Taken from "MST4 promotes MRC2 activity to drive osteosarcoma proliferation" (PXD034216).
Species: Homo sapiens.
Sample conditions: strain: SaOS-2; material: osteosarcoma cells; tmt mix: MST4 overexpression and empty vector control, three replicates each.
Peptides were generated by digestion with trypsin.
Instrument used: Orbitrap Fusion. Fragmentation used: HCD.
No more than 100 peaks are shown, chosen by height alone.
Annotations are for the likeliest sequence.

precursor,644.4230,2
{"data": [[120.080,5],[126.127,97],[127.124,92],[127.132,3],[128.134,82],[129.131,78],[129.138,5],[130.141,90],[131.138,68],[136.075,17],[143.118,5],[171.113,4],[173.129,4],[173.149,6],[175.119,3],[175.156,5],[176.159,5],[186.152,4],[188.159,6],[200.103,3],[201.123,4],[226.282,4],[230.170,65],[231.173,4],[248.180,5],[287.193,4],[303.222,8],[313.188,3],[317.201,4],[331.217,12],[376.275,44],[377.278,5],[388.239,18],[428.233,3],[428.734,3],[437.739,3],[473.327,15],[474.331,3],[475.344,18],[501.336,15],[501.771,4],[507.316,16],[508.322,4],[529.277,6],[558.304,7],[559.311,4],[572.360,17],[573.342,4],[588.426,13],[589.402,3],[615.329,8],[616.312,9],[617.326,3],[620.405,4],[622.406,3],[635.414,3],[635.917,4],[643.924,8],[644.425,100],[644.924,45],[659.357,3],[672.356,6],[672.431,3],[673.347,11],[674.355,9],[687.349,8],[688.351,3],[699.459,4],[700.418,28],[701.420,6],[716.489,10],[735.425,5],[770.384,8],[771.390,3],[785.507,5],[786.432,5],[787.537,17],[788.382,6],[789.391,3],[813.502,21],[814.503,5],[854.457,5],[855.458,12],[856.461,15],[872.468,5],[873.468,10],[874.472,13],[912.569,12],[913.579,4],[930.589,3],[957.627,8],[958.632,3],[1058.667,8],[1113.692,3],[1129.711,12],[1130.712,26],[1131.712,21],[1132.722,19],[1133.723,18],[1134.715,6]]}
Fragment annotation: 376.275 (y1); 475.344 (y2); 588.426 (y3); 716.489 (y4); 957.627 (y7); 331.217 (b1); 388.239 (b2); 572.360 (b4); 700.418 (b5); 813.502 (b6); 912.569 (b7); 699.459 (y4-NH3); 303.222 (a1); 473.327 (a3); 785.507 (a6); 635.414 (p-H2O^2+); 644.425 (p^2+); 313.188 (internal-IAQ); 230.170 (intact tag); 126.127 (reporter); 127.124 (reporter); 127.132 (reporter); 128.134 (reporter); 129.131 (reporter); 129.138 (reporter); 130.141 (reporter); 131.138 (reporter); 231.173 (intact tag iso1); 377.278 (y1 iso1); 474.331 (a3 iso1); 635.917 (p-H2O^2+ iso1); 644.924 (p^2+ iso1); 701.420 (b5 iso1); 814.503 (b6 iso1); 913.579 (b7 iso1); 958.632 (y7 iso1)
Suggested sequence: [TMT6plex]-TGIAQLVK[TMT6plex] (confidence 0.99)
Monoisotopic mass: 1286.8328 Da; Precursor error: -1.0 ppm; Explained intensity: 68%; Backbone bonds with an ion: 6 of 7; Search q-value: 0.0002; From protein: eIF-2-alpha kinase GCN2 (EIF2AK4, Q9P2K8); Measured neutral mass: 1286.831 Da; Order taken from the database: I3-A4